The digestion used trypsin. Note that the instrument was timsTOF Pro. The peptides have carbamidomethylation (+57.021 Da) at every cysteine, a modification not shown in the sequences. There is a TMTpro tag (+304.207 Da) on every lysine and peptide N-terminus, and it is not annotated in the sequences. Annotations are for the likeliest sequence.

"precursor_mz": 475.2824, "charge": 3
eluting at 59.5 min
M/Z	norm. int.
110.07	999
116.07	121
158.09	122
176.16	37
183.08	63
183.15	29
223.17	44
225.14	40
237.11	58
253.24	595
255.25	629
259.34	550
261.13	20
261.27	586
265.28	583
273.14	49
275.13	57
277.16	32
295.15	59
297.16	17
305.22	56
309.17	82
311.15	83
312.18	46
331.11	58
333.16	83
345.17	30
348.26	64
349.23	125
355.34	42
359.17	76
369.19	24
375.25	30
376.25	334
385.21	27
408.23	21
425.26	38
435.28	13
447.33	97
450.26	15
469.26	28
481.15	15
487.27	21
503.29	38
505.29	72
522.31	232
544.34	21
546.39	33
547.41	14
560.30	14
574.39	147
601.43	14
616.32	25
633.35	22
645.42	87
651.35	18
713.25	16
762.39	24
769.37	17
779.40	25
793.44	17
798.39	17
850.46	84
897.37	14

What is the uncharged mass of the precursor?
From (m/z − 1.00728) × 3 we get 1422.825 Da.

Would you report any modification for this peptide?
None to report.

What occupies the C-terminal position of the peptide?
R, arginine.

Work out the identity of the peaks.
y2 312.18, y3 425.26, y4 522.31, y5 651.35, y7 850.46, b1 376.25, b3 574.39, b4 645.42, y1-NH3 158.09, y2-NH3 295.15, y3-NH3 408.23, y4-NH3 505.29, y5-H2O 633.35, y6-NH3 762.39, a1 348.26, a2 447.33, a3 546.39, immonium H 110.07

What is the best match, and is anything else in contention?
AVVAQEPLHR
Estimated probability: 99%